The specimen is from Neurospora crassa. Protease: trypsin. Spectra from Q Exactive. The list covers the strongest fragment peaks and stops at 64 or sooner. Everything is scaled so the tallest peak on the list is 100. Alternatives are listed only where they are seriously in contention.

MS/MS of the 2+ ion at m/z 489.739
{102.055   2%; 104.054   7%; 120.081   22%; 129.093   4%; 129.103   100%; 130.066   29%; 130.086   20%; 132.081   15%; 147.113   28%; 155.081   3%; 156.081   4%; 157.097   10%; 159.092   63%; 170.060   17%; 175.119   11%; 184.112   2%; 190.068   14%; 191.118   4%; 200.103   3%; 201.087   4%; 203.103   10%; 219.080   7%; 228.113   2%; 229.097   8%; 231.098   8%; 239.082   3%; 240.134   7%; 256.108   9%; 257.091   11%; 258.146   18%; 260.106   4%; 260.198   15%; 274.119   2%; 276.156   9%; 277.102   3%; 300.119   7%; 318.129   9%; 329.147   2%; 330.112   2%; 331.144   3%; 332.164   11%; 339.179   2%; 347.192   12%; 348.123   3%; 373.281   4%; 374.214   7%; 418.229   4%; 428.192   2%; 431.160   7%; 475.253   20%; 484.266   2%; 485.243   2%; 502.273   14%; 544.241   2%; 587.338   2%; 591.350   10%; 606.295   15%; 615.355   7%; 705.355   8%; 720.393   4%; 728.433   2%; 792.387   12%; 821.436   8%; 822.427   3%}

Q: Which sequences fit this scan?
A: WSVMGAAEK, high, 99%

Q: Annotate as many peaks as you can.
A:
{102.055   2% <imm. E>; 104.054   7% <imm. M>; 120.081   22% <unknown>; 129.093   4% <unknown>; 129.103   100% <y1-H2O>; 130.066   29% <unknown>; 130.086   20% <y1-NH3>; 132.081   15% <unknown>; 147.113   28% <y1>; 155.081   3% <unknown>; 156.081   4% <unknown>; 157.097   10% <unknown>; 159.092   63% <imm. W>; 170.060   17% <unknown>; 175.119   11% <unknown>; 184.112   2% <unknown>; 190.068   14% <unknown>; 191.118   4% <unknown>; 200.103   3% <internal GAA>; 201.087   4% <unknown>; 203.103   10% <unknown>; 219.080   7% <unknown>; 228.113   2% <unknown>; 229.097   8% <unknown>; 231.098   8% <unknown>; 239.082   3% <unknown>; 240.134   7% <unknown>; 256.108   9% <b2-H2O>; 257.091   11% <unknown>; 258.146   18% <y2-H2O>; 260.106   4% <internal MGA>; 260.198   15% <unknown>; 274.119   2% <b2>; 276.156   9% <y2>; 277.102   3% <unknown>; 300.119   7% <unknown>; 318.129   9% <unknown>; 329.147   2% <internal GAAE>; 330.112   2% <unknown>; 331.144   3% <internal MGAA>; 332.164   11% <unknown>; 339.179   2% <unknown>; 347.192   12% <y3>; 348.123   3% <unknown>; 373.281   4% <unknown>; 374.214   7% <unknown>; 418.229   4% <y4>; 428.192   2% <unknown>; 431.160   7% <unknown>; 475.253   20% <y5>; 484.266   2% <unknown>; 485.243   2% <unknown>; 502.273   14% <unknown>; 544.241   2% <unknown>; 587.338   2% <unknown>; 591.350   10% <unknown>; 606.295   15% <y6>; 615.355   7% <unknown>; 705.355   8% <y7>; 720.393   4% <unknown>; 728.433   2% <unknown>; 792.387   12% <y8>; 821.436   8% <unknown>; 822.427   3% <unknown>}

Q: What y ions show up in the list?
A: y1, y2, y3, y4, y5, y6, y7 and y8.

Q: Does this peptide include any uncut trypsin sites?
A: Missed cleavages: none.

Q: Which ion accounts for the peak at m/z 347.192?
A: The peak at m/z 347.192 comes from y3, that is, the last 3 residues (AEK), charge 1+.

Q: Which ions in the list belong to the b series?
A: b2.